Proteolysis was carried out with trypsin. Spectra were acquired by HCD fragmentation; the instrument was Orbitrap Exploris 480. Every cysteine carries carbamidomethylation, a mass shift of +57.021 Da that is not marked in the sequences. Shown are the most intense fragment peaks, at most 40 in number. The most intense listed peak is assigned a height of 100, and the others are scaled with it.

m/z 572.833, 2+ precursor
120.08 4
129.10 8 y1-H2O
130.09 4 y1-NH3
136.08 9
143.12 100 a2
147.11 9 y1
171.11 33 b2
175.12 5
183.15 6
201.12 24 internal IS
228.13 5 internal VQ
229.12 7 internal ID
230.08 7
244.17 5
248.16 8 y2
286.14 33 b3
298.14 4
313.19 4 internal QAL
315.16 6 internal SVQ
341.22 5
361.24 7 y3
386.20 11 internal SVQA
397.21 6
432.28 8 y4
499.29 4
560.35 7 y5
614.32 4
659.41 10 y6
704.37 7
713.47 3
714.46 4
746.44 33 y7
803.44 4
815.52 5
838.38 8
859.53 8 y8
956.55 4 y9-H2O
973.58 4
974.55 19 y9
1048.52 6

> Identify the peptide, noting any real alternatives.
GIDISVQALTK
Estimated confidence: secure
Not ruled out: nothing close